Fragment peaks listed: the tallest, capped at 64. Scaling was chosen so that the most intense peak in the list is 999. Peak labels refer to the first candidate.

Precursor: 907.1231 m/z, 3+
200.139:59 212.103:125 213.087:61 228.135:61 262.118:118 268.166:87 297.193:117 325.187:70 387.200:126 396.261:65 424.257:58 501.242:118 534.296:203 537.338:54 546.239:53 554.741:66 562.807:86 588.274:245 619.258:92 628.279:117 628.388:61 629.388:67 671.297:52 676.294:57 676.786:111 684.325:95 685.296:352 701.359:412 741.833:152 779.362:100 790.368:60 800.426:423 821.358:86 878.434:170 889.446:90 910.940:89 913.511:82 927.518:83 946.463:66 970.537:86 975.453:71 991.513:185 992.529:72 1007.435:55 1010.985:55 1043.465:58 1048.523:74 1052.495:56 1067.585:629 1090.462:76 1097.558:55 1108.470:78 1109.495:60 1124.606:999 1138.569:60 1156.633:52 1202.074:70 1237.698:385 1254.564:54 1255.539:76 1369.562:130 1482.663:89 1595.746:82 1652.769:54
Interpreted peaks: 387.20 is y3 +PDR, 501.24 is y4 +N, 588.27 is y5 +S, 701.36 is y6 +L, 800.43 is y7 +V, 913.51 is y8 +L, 970.54 is y9 +G, 1067.59 is y10 +P, 534.30 is y10++, 1124.61 is y11 +G, 562.81 is y11++, 1237.70 is y12 +I, 213.09 is b2 +DP, 821.36 is b7, 1007.44 is b9 +DA, 1108.47 is b10 +T, 554.74 is b10++, 1255.54 is b11 +F, 628.28 is b11++, 685.30 is b12++ +N, 1482.66 is b13 +I, 741.83 is b13++, 1595.75 is b14 +I, 1652.77 is b15 +G, 684.33 is y6-NH3, 1090.46 is b10-H2O, 676.29 is b12-H2O++, 676.79 is b12-NH3++, 200.14 is int. NI-CO, 212.10 is int. PN, 228.14 is int. NI, 262.12 is int. FN, 268.17 is int. IGP, 325.19 is int. IGPG
Putative IDs: {"DPNPM(+15.99)HIDATFNIIGPGLVLSNPDR": "very likely, 95%"}
Chemical formula: C119H187N33O38S
Error: +1.4 ppm
Share of listed intensity explained: 72%
Bonds covered: 16 of 24
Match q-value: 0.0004
Measured neutral mass: 2718.347 Da
Order not fixed by the main ion series: D1-P2, N3-I7, D8-A9, P23-R25

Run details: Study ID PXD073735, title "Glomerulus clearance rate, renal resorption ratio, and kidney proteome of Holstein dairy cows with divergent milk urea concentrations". The sample was taken from Bos taurus. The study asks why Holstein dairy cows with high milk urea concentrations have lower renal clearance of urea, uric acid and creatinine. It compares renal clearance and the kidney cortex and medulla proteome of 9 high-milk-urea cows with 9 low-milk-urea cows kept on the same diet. Recorded for this sample: strain: German Holstein; material: kidney cortex and medulla; medium: total mixed ration, 15% crude protein. Digest: trypsin. MS instrument: Q Exactive HF.